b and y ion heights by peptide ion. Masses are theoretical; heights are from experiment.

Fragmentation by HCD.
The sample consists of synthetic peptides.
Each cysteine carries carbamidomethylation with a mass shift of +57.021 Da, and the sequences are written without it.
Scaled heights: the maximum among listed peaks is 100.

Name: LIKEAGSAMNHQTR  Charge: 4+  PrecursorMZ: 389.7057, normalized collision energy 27
175.119	14	y1
227.175	10	b2
271.146	21	y4(2+)
276.167	21	y2
328.167	23	y5(2+)
393.687	33	y6(2+)
404.225	45	y3
429.206	52	y7(2+)
443.882	93	y12(3+)
472.722	37	y8(2+)
481.577	28	y13(3+)
484.313	6	b4
501.233	50	y9(2+)
536.751	63	y10(2+)
541.284	38	y4
555.350	2	b5
601.273	100	y11(2+)
612.372	3	b6
655.327	42	y5
665.320	26	y12(2+)
786.368	23	y6
857.405	11	y7
944.437	3	y8
1001.458	11	y9

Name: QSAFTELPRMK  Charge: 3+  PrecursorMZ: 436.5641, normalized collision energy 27
147.113	9	y1
216.098	3	b2
266.157	14	y4(2+)
278.153	2	y2
287.135	2	b3
322.699	14	y5(2+)
387.221	7	y6(2+)
434.254	2	y3
437.744	53	y7(2+)
511.279	33	y8(2+)
531.307	100	y4
546.797	14	y9(2+)
581.290	4	b10(2+)
590.313	8	y10(2+)
644.391	30	y5
664.294	2	b6
773.434	17	y6
874.482	14	y7

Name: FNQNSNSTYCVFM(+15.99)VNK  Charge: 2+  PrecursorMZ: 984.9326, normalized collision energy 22
147.113	9	y1
261.156	53	y2
262.119	18	b2
360.224	38	y3
390.177	35	b3
504.220	26	b4
507.260	53	y4
591.252	21	b5
654.328	82	y5
705.295	18	b6
753.396	29	y6
790.348	3	y13(2+)
792.327	9	b7
854.377	100	y14(2+)
893.375	9	b8
911.398	26	y15(2+)
913.427	79	y7
1056.438	15	b9
1076.490	68	y8
1177.538	50	y9
1216.469	9	b10
1264.570	59	y10
1315.537	21	b11
1378.613	41	y11
1462.606	15	b12
1465.645	47	y12
1579.688	50	y13
1609.641	12	b13
1708.709	18	b14

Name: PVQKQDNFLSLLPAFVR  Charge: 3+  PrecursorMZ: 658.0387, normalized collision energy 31
175.119	4	y1
197.128	7	b2
295.176	13	y5(2+)
325.187	7	b3
351.719	2	y6(2+)
405.709	2	b7(2+)
421.256	2	y3
453.282	1	b4
479.243	6	b8(2+)
492.293	4	y4
535.785	4	b9(2+)
579.301	7	b10(2+)
581.341	1	b5
589.346	100	y5
635.843	3	b11(2+)
696.367	2	b6
702.430	19	y6
810.410	3	b7
815.514	11	y7
902.546	35	y8
957.479	5	b8
1015.630	6	y9
1070.563	2	b9
1157.595	2	b10
1270.679	2	b11

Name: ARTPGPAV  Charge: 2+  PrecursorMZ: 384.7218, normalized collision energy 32
118.086	14	y1
228.146	3	b2
242.137	2	b5(2+)
286.176	3	y3
290.664	9	b6(2+)
326.182	3	b7(2+)
329.193	4	b3
483.267	100	b5
580.320	2	b6
651.357	23	b7

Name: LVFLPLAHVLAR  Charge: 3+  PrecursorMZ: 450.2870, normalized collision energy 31
175.119	2	y1
213.160	14	b2
246.156	1	y2
298.187	4	y5(2+)
333.706	8	y6(2+)
359.240	4	y3
360.228	3	b3
390.248	6	y7(2+)
438.774	100	y8(2+)
458.309	6	y4
495.316	9	y9(2+)
495.810	5	b9(2+)
568.851	3	y10(2+)
595.367	10	y5
666.405	15	y6
779.489	6	y7
876.541	26	y8

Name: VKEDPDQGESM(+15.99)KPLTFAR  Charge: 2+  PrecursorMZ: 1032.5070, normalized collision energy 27
472.240	55	b4
684.320	27	b6
704.409	36	y6
796.891	100	y14(2+)
854.404	18	y15(2+)
918.925	18	y16(2+)
1066.571	9	y9
1380.694	18	y12
1592.774	27	y14

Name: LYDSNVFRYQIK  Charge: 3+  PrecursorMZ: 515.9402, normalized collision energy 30
147.113	10	y1
260.197	6	y2
277.155	3	b2
534.303	5	y8(2+)
577.819	24	y9(2+)
635.333	100	y10(2+)
707.420	2	y5
716.865	74	y11(2+)
854.488	9	y6
953.557	1	y7
1067.600	3	y8
1286.616	3	b10